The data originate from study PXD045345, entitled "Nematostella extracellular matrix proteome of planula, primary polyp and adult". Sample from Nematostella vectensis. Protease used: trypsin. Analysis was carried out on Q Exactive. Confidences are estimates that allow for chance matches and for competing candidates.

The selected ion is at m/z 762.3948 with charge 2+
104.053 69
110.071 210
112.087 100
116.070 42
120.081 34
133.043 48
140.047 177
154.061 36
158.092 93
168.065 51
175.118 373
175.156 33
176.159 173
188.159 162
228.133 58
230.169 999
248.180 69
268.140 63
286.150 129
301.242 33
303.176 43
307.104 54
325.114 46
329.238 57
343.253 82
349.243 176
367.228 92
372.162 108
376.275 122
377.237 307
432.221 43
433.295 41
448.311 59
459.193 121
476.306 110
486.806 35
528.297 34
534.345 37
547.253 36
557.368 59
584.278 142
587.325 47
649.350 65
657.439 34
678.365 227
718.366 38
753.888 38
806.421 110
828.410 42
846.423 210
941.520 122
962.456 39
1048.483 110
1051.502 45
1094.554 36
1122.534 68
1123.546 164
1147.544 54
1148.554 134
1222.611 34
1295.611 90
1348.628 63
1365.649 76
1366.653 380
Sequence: (+229.16)-FVSDQMGGAVQR 99%
Formula: C62[13C]4H107N18[15N]O20S | Theoretical neutral mass: 1522.7765 Da | Precursor error: -1.0 ppm | Matched intensity: 51% | Protein's organism: Nematostella vectensis
Ion assignments:
104.05,imm. M
112.09,imm. R-NH3
120.08,imm. F
158.09,y1-NH3
175.12,y1
228.13,int. GAV
230.17,intact tag
286.15,y2-NH3
303.18,y2
349.24,a1
377.24,b1
448.31,a2
476.31,b2
587.33,y6
678.37,b4
718.37,y7
753.89,prec-NH3 2+
806.42,b5
846.42,y8
1048.48,y10
1051.50,b8
1094.55,a9
1122.53,b9
1147.54,y11